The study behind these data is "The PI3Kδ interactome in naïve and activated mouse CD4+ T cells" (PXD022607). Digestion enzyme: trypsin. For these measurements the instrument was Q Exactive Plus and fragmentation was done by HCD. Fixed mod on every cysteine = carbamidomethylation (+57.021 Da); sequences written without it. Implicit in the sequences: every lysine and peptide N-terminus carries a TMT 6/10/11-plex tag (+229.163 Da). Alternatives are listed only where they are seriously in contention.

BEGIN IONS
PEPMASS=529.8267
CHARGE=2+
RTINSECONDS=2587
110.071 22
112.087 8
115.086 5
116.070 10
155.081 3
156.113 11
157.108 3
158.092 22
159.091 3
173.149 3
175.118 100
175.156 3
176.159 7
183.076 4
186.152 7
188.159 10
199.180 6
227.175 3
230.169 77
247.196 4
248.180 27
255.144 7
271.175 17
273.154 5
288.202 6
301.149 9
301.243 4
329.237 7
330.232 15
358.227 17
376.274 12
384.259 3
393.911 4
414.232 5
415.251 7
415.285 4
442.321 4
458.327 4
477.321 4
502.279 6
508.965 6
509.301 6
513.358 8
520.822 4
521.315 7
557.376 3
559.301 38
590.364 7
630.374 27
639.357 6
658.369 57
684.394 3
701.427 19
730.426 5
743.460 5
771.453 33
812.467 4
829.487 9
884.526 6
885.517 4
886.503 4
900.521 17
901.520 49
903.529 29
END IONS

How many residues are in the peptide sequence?
8 residues long.

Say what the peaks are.
112.09: imm(R-NH3), 157.11: y1-H2O, 158.09: y1-NH3, 175.12: y1, 199.18: int. IL-CO, 227.18: int. IL, 230.17: intact tag, 271.18: y2-NH3, 288.20: y2, 301.15: int. GSGV, 330.23: a1, 358.23: b1, 384.26: y3-NH3, 415.25: b2, 502.28: b3, 520.82: precursor-H2O++, 521.32: precursor-NH3++, 557.38: y5, 559.30: b4, 630.37: a5, 658.37: b5, 701.43: y7, 743.46: a6, 771.45: b6

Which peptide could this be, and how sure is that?
QGSGVILR - 0.99

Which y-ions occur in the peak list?
y1, y2, y5 and y7.

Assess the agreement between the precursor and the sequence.
m/z (calc) = 529.8296; error = -5.5 ppm.